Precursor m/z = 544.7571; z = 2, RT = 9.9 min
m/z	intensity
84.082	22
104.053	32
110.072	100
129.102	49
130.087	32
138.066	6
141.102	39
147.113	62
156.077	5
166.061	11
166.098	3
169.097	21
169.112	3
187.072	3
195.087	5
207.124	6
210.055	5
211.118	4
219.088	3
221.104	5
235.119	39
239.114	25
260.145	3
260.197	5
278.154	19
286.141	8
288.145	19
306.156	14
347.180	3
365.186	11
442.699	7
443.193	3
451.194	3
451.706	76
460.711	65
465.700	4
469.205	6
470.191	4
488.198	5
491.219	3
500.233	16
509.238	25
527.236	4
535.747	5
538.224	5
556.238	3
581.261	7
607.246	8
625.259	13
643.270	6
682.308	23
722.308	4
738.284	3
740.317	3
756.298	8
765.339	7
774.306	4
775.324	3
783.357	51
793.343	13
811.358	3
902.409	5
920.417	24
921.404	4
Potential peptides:
1. APHTTESSMK | 99%
Chemical formula: C44H73N13O17S
Monoisotopic mass: 1087.4968 Da
Error: +2.6 ppm
Cleavages seen: 8 of 9
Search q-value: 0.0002
Taxon: Caenorhabditis elegans
Order not shown by the fragments: E6-S7
Ion assignments: {"y1": 147.113, "y2": 278.154, "y3": 365.186, "y5": 581.261, "y6": 682.308, "y7": 783.357, "y8": 920.417, "y8^2": 460.711, "y9^2": 509.238, "b2": 169.097, "b3": 306.156, "b8": 811.358, "y1-H2O": 129.102, "y1-NH3": 130.087, "y2-H2O": 260.145, "y7-H2O": 765.339, "y8-H2O": 902.409, "y8-H2O^2": 451.706, "y9-H2O^2": 500.233, "b3-H2O": 288.145, "b8-H2O": 793.343, "a2": 141.102, "p-H2O^2": 535.747, "int. PH-CO": 207.124, "int. HT-CO": 211.118, "int. HT-H2O": 221.104, "int. PH": 235.119, "int. HT": 239.114, "int. HTTE": 469.205, "K-NH3 immonium": 84.082, "M immonium": 104.053, "H immonium": 110.072}

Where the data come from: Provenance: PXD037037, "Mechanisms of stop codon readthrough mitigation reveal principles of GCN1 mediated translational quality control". Organisms in this study: Caenorhabditis elegans and Homo sapiens. Protease for the digest: trypsin. MS2 spectra: HCD, acquired on Q Exactive HF.